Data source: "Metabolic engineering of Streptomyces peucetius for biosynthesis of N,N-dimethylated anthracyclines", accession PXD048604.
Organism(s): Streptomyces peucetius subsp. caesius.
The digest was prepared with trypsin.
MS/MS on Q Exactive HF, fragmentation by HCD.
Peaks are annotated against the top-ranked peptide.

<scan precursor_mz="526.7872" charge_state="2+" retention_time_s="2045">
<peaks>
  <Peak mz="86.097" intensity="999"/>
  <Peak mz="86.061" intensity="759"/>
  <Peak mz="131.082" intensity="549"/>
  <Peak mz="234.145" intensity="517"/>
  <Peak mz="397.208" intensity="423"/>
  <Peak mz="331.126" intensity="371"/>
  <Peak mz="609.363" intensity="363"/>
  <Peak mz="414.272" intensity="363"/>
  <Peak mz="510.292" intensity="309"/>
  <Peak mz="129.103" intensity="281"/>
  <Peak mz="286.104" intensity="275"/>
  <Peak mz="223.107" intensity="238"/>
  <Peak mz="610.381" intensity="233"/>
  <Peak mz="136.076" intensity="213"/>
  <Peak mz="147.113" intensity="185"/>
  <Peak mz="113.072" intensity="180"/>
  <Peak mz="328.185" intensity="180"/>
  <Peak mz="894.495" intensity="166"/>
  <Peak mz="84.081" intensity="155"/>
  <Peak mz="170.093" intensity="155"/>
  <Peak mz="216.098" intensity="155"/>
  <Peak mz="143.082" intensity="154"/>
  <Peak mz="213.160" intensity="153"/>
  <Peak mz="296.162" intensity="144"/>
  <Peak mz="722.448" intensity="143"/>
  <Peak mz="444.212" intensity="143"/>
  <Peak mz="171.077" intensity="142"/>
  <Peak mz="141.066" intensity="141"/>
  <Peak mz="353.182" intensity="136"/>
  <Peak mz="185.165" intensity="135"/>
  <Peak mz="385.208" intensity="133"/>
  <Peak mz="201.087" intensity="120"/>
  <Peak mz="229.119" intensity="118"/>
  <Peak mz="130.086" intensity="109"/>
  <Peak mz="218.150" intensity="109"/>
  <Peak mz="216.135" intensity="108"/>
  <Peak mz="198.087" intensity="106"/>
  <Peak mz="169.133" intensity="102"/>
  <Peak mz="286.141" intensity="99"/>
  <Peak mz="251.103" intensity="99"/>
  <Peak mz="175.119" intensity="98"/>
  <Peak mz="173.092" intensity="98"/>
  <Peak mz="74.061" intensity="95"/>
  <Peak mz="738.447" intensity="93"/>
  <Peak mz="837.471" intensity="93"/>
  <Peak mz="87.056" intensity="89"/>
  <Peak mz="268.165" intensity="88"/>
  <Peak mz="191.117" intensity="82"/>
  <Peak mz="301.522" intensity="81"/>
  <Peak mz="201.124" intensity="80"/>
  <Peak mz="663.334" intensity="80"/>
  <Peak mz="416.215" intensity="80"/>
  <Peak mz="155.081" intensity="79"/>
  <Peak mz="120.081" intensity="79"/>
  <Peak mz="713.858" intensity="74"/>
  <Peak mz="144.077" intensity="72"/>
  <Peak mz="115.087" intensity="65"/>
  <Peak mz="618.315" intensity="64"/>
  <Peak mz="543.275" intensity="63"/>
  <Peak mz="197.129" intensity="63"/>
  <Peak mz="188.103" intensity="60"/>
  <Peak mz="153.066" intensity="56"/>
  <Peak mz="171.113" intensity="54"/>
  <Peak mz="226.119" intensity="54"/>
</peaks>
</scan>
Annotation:
ion	m/z
y1 +K	147.113
y2 +S	234.145
y3 +Y	397.208
y4 +L	510.292
y5 +V	609.363
y6 +I	722.448
y7 +D	837.471
y8 +G	894.495
b2 +[+57.0215]-TG	216.098
b3 +D	331.126
b4 +I	444.212
b5 +V	543.275
y1-H2O	129.103
y1-NH3	130.086
y2-H2O	216.135
b2-H2O	198.087
a1	131.082
a2	188.103
a4	416.215
internal-IV-CO	185.165
internal-DI-CO	201.124
internal-IV	213.160
internal-YS-CO	223.107
internal-DI	229.119
internal-YS	251.103
internal-GDI	286.141
internal-DIV	328.185
internal-GDIV	385.208
immonium T	74.061
immonium K-NH3	84.081
immonium L/I	86.097
immonium Y	136.076
Candidates:
- [+57.0215]-TGDIVLYSK	90%
Chemical formula: C47H77N11O16; Calculated mass: 1051.5550 Da; Bonds covered: 8 of 8; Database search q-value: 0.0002; Protein: Co-chaperonin GroES (groES, A0ABY6IA13); Residues: 67-75; Species: Streptomyces peucetius; Observed mass: 1051.560 Da; Order taken from the database: none